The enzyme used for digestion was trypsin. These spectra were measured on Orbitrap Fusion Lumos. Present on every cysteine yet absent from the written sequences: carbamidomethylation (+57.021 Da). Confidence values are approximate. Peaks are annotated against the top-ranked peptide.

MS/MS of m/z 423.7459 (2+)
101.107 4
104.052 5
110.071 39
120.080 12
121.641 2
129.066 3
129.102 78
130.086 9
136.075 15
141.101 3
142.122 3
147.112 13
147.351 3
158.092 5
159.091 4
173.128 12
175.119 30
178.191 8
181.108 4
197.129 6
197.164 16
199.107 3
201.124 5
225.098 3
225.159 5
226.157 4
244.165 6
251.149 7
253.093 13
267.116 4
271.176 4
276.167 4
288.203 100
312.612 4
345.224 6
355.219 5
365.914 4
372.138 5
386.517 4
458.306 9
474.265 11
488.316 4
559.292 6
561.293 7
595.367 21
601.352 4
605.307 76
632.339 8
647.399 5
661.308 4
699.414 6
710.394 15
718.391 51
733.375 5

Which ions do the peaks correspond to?
175.119 y1; 288.203 y2; 474.265 y4; 605.307 y5; 718.391 y6; 559.292 b5; 158.092 y1-17; 271.176 y2-17; 225.159 b2-17; 355.219 b3-18; 101.107 a1; 104.052 M immonium

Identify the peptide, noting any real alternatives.
KIMADIR
Confidence: 99%

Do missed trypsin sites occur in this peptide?
It contains 1, located after K1.